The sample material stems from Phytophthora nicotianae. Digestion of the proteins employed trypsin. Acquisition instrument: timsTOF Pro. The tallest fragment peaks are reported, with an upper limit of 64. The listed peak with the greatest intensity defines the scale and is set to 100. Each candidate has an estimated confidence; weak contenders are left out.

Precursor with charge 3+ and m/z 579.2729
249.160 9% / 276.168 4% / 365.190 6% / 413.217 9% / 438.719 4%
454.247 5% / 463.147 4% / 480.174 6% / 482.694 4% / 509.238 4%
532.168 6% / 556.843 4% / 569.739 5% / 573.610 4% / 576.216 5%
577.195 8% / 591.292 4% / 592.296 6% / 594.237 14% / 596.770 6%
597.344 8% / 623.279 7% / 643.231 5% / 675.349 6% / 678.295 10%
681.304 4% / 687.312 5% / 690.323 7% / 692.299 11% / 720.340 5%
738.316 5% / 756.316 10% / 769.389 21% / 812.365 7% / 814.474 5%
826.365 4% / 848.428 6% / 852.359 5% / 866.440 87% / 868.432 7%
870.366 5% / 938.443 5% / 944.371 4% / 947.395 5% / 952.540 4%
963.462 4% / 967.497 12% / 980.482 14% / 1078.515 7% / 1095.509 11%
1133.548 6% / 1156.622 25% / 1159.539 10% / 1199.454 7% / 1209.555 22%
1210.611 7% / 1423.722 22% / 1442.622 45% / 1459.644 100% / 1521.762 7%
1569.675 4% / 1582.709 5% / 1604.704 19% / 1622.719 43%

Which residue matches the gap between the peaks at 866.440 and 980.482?
The spacing comes out at 114.042. That corresponds to asparagine (N), residue mass 114.043.

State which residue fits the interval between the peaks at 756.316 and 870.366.
The spacing of 114.050 matches asparagine (N), whose residue mass is 114.043.

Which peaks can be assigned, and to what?
249.160 [a2]; 413.217 [y3]; 480.174 [internal-SYND]; 509.238 [b4-H2O]; 591.292 [internal-PGDLAH]; 596.770 [y11-NH3++]; 597.344 [y5]; 623.279 [b5-H2O]; 678.295 [y12-NH3++]; 738.316 [b6-H2O]; 756.316 [b6]; 769.389 [y7]; 848.428 [y8-H2O]; 852.359 [b7-H2O]; 866.440 [y8]; 870.366 [b7]; 963.462 [y9-NH3]; 980.482 [y9]; 1095.509 [y10]; 1209.555 [y11]; 1442.622 [b13-H2O]; 1459.644 [y13]; 1604.704 [y14-H2O]; 1622.719 [y14]

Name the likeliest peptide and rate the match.
IYSYNDNPGDLAHEK [confident]

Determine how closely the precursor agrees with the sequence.
With a calculated m/z of 579.2689, the error comes to +6.9 ppm.

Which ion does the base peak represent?
m/z 1459.644: y13, the last 13 residues (SYNDNPGDLAHEK), charge 1+.

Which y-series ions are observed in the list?
y3, y5, y7, y8, y9, y10, y11, y13 and y14.